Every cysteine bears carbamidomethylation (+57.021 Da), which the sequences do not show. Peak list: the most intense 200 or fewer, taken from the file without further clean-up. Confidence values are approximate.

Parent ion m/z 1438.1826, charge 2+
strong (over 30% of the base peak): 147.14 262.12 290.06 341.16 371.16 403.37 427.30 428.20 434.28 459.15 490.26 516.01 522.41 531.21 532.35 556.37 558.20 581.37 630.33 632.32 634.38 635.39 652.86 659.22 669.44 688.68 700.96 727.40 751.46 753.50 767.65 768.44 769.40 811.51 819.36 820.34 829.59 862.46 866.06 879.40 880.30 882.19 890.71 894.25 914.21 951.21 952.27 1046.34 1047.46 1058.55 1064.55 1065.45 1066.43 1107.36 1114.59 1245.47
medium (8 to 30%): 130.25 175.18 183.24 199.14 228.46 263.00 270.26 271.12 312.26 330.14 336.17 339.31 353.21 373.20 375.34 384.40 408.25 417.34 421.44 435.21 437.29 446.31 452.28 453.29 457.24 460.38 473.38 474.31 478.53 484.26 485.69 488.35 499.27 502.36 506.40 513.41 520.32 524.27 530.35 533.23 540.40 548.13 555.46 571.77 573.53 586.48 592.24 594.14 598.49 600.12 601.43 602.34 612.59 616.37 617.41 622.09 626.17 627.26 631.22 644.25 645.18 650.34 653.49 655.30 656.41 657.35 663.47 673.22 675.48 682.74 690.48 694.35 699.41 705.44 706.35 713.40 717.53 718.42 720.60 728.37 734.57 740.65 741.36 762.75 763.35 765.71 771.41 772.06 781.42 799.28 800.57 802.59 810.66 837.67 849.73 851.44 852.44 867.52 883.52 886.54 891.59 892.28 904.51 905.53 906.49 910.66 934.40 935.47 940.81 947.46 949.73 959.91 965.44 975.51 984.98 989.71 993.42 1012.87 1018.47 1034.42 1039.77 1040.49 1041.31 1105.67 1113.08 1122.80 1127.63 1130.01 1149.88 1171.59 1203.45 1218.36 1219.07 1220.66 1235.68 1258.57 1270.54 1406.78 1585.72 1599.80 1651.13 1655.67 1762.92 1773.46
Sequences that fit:
1) CEIQVSYAIGVAEPTSIM[+15.9949]VETFGTEK: secure
Chemical formula: C125H199N29O44S2 | Theoretical neutral mass: 2874.3667 Da | Precursor error: -5.6 ppm | Bond coverage: 13 of 25 | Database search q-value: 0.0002 | Order not shown by the fragments: C1-E2, A8-I9, G10-V11, A12-M18, E20-T21, G23-E25
Annotation: y(1) at 147.14; a(2) at 262.12; b(2) at 290.06; a(3) at 375.34; b(3) at 403.37; y(4) at 434.28; b(4) at 531.21; y(5) at 581.37; b(5) at 630.33; b(5) isotope at 631.22; b(6)-H2O at 699.41; b(6) at 717.53; y(7) at 811.51; b(7)-H2O at 862.46; b(7) at 880.30; y(8) at 910.66; b(8)-NH3 at 934.40; b(9)-NH3 at 1047.46; b(9) at 1064.55; b(9) isotope at 1065.45; b(11) at 1220.66; y(15) at 1655.67

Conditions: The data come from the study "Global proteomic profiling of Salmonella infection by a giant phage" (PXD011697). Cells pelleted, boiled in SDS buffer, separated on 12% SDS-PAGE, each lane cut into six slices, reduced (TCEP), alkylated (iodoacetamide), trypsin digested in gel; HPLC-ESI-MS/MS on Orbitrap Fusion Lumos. Conditions of this sample: organism: Salmonella enterica serovar Typhimurium; material: cells; medium: M9CA medium with glucose. Protein cleavage by trypsin. Instrument: Orbitrap Fusion Lumos. Fragment tolerance: 0.5 m/z.